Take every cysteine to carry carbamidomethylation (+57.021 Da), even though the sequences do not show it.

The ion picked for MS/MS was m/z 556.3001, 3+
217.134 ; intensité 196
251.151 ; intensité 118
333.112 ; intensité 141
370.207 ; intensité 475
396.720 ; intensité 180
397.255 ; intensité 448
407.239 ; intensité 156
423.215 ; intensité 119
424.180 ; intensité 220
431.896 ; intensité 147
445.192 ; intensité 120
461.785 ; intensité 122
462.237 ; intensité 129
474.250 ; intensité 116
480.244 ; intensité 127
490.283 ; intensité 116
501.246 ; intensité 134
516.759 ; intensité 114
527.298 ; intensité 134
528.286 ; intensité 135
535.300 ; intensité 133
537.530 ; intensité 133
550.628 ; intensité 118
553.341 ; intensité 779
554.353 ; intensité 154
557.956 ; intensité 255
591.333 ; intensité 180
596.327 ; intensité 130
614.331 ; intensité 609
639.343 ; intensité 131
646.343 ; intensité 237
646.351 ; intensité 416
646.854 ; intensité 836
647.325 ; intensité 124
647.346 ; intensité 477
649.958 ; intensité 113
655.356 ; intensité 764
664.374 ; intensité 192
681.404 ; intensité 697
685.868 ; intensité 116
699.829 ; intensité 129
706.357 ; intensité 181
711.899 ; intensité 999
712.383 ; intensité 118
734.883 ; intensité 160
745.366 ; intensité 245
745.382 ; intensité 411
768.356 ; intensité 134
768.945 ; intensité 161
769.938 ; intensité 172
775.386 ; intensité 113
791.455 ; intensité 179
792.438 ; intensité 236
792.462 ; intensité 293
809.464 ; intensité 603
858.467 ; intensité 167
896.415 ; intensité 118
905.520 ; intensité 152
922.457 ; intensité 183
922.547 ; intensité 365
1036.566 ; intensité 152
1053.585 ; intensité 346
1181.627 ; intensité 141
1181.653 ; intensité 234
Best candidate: MILQQMLQQGVHIK
Confidence: strong
Not ruled out: none close
Modified residues: none; Formula: C73H127N21O19S2; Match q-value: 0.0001; Source protein: Myo-inositol-1-phosphate synthase GAPDH-like domain-containing protein (NEF87_000715, A0ABY6HLP1); Measured neutral mass: 1665.878 Da
Peaks accounted for: {"a2": 217.134, "internal-HI": 251.151, "internal-LQQ": 370.207, "y7-NH3++": 396.720, "y3": 397.255, "internal-GVHI": 407.239, "y8++": 461.785, "internal-LQQM": 501.246, "y9++": 527.298, "p-NH3+++": 550.628, "y5": 553.341, "y10++": 591.333, "b5-H2O": 596.327, "b5": 614.331, "y11++": 655.356, "y6-NH3": 664.374, "y6": 681.404, "y12++": 711.899, "b6": 745.366, "y7-NH3": 792.438, "y7": 809.464, "b7": 858.467, "y8-NH3": 905.520, "y8": 922.547, "y9-NH3": 1036.566, "y9": 1053.585, "y10": 1181.653}

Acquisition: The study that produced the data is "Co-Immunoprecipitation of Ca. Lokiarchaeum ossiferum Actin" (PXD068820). Material from Candidatus Lokiarchaeum ossiferum was analysed. Conditions of this sample: material: formaldehyde-crosslinked cell lysate; treatment: anti-Lokiactin antibody pull-down; extract: immunoprecipitation, on-bead digest. For digestion, trypsin was used. Analysis was carried out on timsTOF HT.